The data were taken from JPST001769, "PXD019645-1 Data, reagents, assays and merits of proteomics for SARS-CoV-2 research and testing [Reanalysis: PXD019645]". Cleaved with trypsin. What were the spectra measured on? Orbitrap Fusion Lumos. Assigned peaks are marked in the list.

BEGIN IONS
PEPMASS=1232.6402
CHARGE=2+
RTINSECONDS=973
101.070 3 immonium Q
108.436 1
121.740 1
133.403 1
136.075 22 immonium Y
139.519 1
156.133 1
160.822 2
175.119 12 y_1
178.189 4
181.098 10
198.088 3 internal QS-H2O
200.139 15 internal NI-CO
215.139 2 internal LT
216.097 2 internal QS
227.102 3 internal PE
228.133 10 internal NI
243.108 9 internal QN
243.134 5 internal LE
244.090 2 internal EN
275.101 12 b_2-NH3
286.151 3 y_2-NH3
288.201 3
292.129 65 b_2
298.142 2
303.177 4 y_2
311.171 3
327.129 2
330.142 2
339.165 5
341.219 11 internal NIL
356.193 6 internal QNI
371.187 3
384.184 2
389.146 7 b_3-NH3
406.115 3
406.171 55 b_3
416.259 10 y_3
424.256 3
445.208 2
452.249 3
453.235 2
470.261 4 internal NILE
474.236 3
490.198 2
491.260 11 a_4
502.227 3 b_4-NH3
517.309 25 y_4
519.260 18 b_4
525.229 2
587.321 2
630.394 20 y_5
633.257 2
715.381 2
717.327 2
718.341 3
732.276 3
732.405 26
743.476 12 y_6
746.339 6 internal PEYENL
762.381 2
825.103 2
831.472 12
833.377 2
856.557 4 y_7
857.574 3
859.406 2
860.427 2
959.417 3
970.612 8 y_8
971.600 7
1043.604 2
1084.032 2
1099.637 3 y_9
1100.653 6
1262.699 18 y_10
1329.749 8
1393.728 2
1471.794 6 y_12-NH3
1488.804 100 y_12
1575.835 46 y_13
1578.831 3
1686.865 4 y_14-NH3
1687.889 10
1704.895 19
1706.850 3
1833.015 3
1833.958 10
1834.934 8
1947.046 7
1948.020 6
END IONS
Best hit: YQNILEQSPEYENLLLTLQR
Posterior probability: 98%
Monoisotopic mass: 2463.2646 Da | Precursor mass error: +0.5 ppm | Intensity explained: 71% | Bond coverage: 15 of 19 | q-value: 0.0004 | Precursor neutral mass: 2463.266 Da | Residues whose order the peaks leave open: Y1-Q2, L5-Q7, P9-E10